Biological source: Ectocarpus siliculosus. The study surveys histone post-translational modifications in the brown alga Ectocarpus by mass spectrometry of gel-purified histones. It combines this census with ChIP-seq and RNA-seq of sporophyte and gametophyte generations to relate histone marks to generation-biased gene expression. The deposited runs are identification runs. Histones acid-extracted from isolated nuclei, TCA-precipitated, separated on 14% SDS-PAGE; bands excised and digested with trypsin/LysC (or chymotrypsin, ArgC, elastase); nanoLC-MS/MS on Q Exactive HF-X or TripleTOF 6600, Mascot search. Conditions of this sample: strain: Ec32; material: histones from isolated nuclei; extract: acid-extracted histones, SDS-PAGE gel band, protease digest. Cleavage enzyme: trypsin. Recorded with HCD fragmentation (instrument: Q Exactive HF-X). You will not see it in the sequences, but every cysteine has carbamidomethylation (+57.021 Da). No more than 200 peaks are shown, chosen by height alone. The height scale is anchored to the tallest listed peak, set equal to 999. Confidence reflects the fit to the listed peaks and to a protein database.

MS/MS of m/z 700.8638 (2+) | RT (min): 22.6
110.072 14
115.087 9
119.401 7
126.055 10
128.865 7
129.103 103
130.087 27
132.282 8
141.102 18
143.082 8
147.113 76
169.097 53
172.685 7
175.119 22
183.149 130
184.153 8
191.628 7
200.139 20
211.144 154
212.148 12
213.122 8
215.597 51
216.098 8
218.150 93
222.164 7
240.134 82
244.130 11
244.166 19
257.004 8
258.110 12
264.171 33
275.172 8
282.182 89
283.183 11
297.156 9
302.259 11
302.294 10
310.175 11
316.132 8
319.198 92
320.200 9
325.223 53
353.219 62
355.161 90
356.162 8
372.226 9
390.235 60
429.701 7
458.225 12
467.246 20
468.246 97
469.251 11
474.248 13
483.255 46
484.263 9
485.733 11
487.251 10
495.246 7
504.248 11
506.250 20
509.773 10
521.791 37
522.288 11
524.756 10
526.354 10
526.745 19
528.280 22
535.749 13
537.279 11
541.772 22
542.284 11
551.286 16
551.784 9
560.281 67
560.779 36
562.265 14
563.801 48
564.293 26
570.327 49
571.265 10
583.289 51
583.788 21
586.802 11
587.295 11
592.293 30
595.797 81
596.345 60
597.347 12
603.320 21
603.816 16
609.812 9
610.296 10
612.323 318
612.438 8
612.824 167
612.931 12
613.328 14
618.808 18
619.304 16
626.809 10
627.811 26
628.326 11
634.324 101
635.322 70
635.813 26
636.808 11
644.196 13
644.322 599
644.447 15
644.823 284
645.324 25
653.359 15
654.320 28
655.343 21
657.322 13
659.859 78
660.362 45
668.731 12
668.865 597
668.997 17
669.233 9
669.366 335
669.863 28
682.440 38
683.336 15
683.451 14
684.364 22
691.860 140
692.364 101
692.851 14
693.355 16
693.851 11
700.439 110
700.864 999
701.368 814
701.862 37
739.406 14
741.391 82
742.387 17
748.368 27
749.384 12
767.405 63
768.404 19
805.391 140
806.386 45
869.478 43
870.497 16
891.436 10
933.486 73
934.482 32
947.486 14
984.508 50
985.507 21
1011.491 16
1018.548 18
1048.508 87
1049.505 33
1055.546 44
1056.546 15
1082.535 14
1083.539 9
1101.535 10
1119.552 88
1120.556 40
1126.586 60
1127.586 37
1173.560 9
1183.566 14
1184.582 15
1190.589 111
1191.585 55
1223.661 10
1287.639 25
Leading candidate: LPAADKGNPM(ox)ATAK
Estimated confidence: firm
Modifications: oxidation on M10
Elemental formula: C59H101N17O20S
Mass error: +0.1 ppm
Explained intensity: 85%
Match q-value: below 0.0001
Neutral mass: 1399.713 Da
Assigned peaks:
y1	147.11
y2	218.15
y3	319.20
y4	390.24
y6	634.32
y7	748.37
y8	805.39
y9	933.49
y9++	467.25
y10	1048.51
y10++	524.76
y11	1119.55
y11++	560.28
y12	1190.59
y12++	595.80
y13	1287.64
y13++	644.32
b2	211.14
b3	282.18
b4	353.22
b5	468.25
b6	596.35
b7	653.36
b8	767.41
b10	1011.49
b10++	506.25
b11	1082.54
b11++	541.77
b12++	592.29
b13++	627.81
y1-H2O	129.10
y1-NH3	130.09
y2-H2O	200.14
y4-H2O	372.23
y6-CH4SO	570.33
y7-CH4SO	684.36
y8-CH4SO	741.39
y10-CH4SO	984.51
y11-CH4SO	1055.55
y11-H2O	1101.54
y11-CH4SO++	528.28
y12-CH4SO	1126.59
y12-NH3	1173.56
y12-CH4SO++	563.80
y13-CH4SO++	612.32
y13-NH3++	635.81
b3-H2O	264.17
b12-H2O++	583.29
b13-H2O++	618.81
a2	183.15
a4	325.22
a8	739.41
precursor-CH4SO++	668.87
precursor-H2O++	691.86
precursor++	700.86
internal-AA-CO	115.09
internal-PA-CO	141.10
internal-AA	143.08
internal-PA	169.10
internal-PAA	240.13
internal-DK	244.13
internal-AAD	258.11
internal-PM(ox)A	316.13
internal-PAAD	355.16
internal-PAADK	483.26
a2 isotope	184.15
b2 isotope	212.15
b3 isotope	283.18
y3 isotope	320.20
internal-PAAD isotope	356.16
b5 isotope	469.25
internal-PAADK isotope	484.26
y11++ isotope	560.78
b12-H2O++ isotope	583.79
b6 isotope	597.35
y13-CH4SO++ isotope	612.82
y13-CH4SO++ 2nd isotope	613.33
y6 isotope	635.32
y13++ isotope	644.82
y13++ 2nd isotope	645.32
precursor-CH4SO++ isotope	669.37
precursor-CH4SO++ 2nd isotope	669.86
precursor-H2O++ isotope	692.36
precursor++ isotope	701.37
b8 isotope	768.40
y9 isotope	934.48
y10-CH4SO isotope	985.51
y10 isotope	1049.51
y11-CH4SO isotope	1056.55
b11 isotope	1083.54
y11 isotope	1120.56
y12-CH4SO isotope	1127.59
y12 isotope	1191.59